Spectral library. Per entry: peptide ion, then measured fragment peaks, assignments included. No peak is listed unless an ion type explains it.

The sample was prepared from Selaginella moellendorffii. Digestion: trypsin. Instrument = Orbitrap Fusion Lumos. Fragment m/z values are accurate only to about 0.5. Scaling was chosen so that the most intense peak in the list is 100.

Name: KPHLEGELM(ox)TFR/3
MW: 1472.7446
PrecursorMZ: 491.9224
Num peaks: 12
226.15 18 b2
322.36 7 y2
342.40 17 y5^2
423.34 29 y3
453.08 41 b8^2
526.46 37 b9^2
570.36 35 y4
571.51 12 y4 isotope
605.47 8 b5
625.13 100 y10^2
673.40 14 y11^2
791.58 11 b7
Conf.: firm, 99%

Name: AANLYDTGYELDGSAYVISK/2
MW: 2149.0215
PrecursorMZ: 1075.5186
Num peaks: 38
446.53 11 y4
609.53 14 y5
749.59 15 b7
806.67 14 b8
824.68 52 y8
891.27 13 y16^2
938.75 10 y17-H2O^2
939.73 68 y9
947.67 17 y17^2
969.66 29 b9
970.77 11 b9 isotope
1052.85 78 y10
1053.95 22 y10 isotope
1098.76 18 b10
1181.86 77 y11
1182.85 29 y11 isotope
1193.75 12 b11-H2O
1194.73 11 b11-H2O isotope
1211.79 27 b11
1308.82 11 b12-H2O
1326.94 32 b12
1344.95 51 y12
1345.88 17 y12 isotope
1384.00 13 b13 or y13-H2O
1402.01 100 y13
1403.05 27 y13 isotope
1503.09 52 y14
1504.15 20 y14 isotope
1523.92 11 b15-H2O
1618.08 70 y15
1619.09 28 y15 isotope
1705.10 17 b16
1781.13 37 y16
1782.12 19 y16 isotope
1804.14 33 b17
1805.13 13 b17 isotope
1917.17 26 b18
1918.30 15 b18 isotope
Conf.: firm, 99%